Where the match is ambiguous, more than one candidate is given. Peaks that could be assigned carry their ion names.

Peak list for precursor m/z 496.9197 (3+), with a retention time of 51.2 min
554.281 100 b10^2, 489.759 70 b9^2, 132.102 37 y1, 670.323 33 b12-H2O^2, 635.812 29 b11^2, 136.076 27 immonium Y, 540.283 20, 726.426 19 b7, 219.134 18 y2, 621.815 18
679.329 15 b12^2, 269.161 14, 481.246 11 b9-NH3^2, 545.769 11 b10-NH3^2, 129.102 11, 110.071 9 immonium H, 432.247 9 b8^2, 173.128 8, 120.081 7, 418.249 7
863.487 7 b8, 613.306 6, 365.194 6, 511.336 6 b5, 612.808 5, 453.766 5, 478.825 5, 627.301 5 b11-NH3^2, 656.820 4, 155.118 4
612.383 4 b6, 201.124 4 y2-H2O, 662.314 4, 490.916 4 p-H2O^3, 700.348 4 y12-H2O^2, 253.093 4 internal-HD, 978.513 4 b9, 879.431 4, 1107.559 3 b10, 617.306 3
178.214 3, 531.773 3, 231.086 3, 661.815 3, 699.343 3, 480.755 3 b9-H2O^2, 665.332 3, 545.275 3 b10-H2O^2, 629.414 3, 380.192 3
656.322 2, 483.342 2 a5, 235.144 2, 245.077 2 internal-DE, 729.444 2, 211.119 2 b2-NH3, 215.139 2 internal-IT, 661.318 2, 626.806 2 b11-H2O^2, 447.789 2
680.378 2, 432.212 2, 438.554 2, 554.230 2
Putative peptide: ARIGITNHDEYSL
How sure: 99%
Formula: C64H101N19O22
Mass error: +0.3 ppm
Cleavages seen: 8 of 12
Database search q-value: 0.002
Protein match: Talin-1 (TLN1, Q9Y490)
Residues: 117-129
Species: Homo sapiens
Measured neutral mass: 1487.737 Da
Order not fixed by the main ion series: A1-I5

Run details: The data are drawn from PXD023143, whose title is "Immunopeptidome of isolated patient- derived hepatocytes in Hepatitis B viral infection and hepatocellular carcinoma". Derived from Homo sapiens. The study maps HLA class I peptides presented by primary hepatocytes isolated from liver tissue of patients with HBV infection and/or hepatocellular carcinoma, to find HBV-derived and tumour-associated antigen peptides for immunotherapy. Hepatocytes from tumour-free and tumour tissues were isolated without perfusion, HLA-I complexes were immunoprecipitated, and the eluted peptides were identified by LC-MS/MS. Sample conditions: extract: HLA-I bound peptides (immunoprecipitation). Which protease was used? None; the peptides were measured undigested. Data were collected with HCD fragmentation on Orbitrap Fusion Lumos.